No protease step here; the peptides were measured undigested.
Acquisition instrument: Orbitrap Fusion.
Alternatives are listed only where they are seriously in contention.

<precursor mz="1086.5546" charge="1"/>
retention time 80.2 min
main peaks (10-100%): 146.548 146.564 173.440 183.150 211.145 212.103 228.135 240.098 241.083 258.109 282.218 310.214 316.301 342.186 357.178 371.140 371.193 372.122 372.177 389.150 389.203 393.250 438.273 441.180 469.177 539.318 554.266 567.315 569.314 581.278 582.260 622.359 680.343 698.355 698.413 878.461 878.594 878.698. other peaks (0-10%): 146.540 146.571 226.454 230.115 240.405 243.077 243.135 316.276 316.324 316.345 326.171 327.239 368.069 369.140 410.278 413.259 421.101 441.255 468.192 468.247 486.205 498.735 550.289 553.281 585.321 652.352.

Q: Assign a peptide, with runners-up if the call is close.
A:
1. QEMPLVQEL 98%

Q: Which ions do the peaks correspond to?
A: a2 = 230.12 | y2-H2O = 243.14 | b2 = 258.11 | internal-PLV = 310.21 | internal-MPL = 342.19 | internal-VQE = 357.18 | y3-H2O = 371.19 | b3 = 389.15 | y3 = 389.20 | internal-PLVQ = 438.27 | internal-MPLV = 441.26 | b4-H2O = 468.19 | b4-NH3 = 469.18 | b4 = 486.21 | internal-PLVQE = 567.32 | b5-H2O = 581.28 | b5-NH3 = 582.26 | b6-H2O = 680.34 | b6 = 698.36 | y6 = 698.41

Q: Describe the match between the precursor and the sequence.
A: +4.3 ppm, based on a calculated m/z of 1086.5500.

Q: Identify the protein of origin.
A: Voltage-gated chloride channel TMC4 (TMC4, Q7Z404), residues 377 to 385.